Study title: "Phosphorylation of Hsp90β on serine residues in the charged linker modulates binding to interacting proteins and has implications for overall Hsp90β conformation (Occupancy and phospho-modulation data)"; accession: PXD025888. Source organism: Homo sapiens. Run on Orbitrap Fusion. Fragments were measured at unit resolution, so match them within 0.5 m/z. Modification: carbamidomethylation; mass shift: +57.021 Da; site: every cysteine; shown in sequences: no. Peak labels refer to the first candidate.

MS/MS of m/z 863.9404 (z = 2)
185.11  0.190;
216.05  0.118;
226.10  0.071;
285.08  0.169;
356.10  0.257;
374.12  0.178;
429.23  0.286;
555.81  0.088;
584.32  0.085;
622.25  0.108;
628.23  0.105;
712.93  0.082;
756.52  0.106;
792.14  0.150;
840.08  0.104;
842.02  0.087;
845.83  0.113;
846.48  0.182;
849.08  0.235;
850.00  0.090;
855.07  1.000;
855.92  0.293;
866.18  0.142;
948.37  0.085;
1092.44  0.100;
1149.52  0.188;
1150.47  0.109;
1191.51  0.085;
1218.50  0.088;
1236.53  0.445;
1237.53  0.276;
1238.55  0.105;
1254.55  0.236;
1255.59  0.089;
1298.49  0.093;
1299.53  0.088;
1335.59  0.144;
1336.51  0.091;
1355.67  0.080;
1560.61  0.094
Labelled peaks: y1 = 185.11, y3 = 429.23, y10^2 = 555.81, y11^2 = 584.32, y12 = 1254.55, y14^2 = 712.93, y15^2 = 756.52, y16^2 = 792.14, b3 = 216.05, b5 = 374.12, b15 = 1298.49, y11-H2O = 1149.52, y12-H2O = 1236.53, y13-H2O = 1335.59, b4-H2O = 285.08, b5-H2O = 356.10, precursor-H2O^2 = 855.07, y11-H2O+i = 1150.47, y12-H2O+i = 1237.53, y12+i = 1255.59, b15+i = 1299.53, y13-H2O+i = 1336.51
Candidate sequences:
1) SGASAVSGGSGVSQR[Label:13C(6)15N(4)]PFR[Label:13C(6)15N(4)] (high, 99%)
Formula: C58[13C]12H115N17[15N]8O25
Theoretical neutral mass: 1725.8661 Da
Mass error: +0.1 ppm
Intensity explained: 67%
Bonds covered: 9 of 17
Source protein: RNA polymerase II elongation factor ELL (ELL, P55199)
Organism: Homo sapiens
Measured neutral mass: 1725.866 Da
Order not shown by the fragments: S1-G2, G9-R15, P16-F17